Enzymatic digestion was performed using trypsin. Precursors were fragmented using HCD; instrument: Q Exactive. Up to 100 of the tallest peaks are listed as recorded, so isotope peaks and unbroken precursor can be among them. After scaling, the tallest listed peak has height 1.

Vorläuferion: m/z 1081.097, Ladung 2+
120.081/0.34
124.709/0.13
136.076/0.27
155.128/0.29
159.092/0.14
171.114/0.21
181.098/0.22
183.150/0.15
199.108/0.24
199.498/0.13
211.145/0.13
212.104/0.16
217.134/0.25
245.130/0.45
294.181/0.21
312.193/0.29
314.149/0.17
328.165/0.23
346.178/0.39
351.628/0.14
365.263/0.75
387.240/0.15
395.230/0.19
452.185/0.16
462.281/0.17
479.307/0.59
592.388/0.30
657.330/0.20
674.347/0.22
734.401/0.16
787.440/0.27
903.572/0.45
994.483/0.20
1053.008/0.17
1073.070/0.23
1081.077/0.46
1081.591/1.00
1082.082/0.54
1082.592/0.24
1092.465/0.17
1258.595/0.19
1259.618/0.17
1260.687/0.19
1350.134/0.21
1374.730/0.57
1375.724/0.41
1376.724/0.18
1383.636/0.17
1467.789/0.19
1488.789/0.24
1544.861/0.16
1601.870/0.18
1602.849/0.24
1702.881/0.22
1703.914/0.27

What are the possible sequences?
FPTLTNINENNPTLLNPIK[Label:13C(6)15N(2)]
Match probability: 99%
Alternatives: none

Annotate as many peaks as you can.
immonium F at 120.081, y1 at 155.128, internal-PT-CO at 171.114, internal-PT-H2O at 181.098, internal-PI-CO at 183.150, internal-PT at 199.108, internal-PI at 211.145, internal-NP at 212.104, a2 at 217.134, b2 at 245.130, internal-PTL-H2O at 294.181, internal-PTL at 312.193, b3-H2O at 328.165, b3 at 346.178, y3 at 365.263, y4-NH3 at 462.281, y4 at 479.307, y5 at 592.388, b6-NH3 at 657.330, b6 at 674.347, b7 at 787.440, y8 at 903.572, b11 at 1258.595, y11 at 1260.687, y12 at 1374.730, y12 iso1 at 1375.724, y12 iso2 at 1376.724, y14 at 1601.870

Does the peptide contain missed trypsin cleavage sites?
Missed cleavages: none.

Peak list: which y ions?
y1, y3, y4, y5, y8, y11, y12 and y14.

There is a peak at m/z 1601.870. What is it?
Peak m/z 1601.870 -> y14: the last 14 residues (NINENNPTLLNPIK), charge 1+.

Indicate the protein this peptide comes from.
NADH-ubiquinone oxidoreductase chain 5 (MT-ND5, P03915), residues 437 to 455.